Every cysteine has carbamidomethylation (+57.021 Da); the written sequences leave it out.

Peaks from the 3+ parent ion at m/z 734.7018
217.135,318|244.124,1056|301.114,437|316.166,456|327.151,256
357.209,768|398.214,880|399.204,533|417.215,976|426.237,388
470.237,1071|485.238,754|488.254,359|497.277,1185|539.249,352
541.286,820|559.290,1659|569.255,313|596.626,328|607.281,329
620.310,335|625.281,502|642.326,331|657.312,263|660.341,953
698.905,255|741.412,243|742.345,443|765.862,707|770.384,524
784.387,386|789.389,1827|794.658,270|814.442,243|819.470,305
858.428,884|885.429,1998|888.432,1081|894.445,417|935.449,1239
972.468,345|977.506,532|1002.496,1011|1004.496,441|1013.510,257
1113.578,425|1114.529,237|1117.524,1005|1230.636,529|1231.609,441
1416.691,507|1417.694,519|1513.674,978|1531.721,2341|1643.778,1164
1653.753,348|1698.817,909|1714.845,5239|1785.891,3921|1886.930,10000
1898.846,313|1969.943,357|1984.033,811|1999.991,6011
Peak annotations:
m/z 398.214: y3+
m/z 497.277: y4+
m/z 660.341: y5+
m/z 789.389: y6+
m/z 1002.496: y8+
m/z 1117.524: y9+
m/z 1416.691: y12+
m/z 765.862: y13++
m/z 1643.778: y14+
m/z 1714.845: y15+
m/z 1785.891: y16+
m/z 1886.930: y17+
m/z 1999.991: y18+
m/z 316.166: b3+
m/z 417.215: b4+
m/z 488.254: b5+
m/z 559.290: b6+
m/z 972.468: b10+
m/z 1513.674: y13-NH3+
m/z 935.449: y17-NH3++
m/z 399.204: b4-H2O+
m/z 470.237: b5-H2O+
m/z 541.286: b6-H2O+
m/z 301.114: internal NGE
m/z 1417.694: y12+ iso1
What it could be:
1. AMITAALNGELDNVEYVNHK | 0.99
Formula: C95H152N26O32S; Error: +2.2 ppm; Protein: Phosphoenolpyruvate carboxykinase (ATP) (pckA, A5FK68)

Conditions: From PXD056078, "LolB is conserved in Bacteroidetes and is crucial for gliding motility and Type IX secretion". Species of origin: Flavobacterium johnsoniae. Outer membrane fractions of Flavobacterium johnsoniae wild type and lolA1 or lolB1 deletion strains grown in rich CYE medium were compared by label-free proteomics. The aim was to see which outer membrane proteins and lipoproteins, especially gliding and Type IX secretion components, depend on LolA1 and LolB1. The proteins had been digested by trypsin. The data come from timsTOF Pro.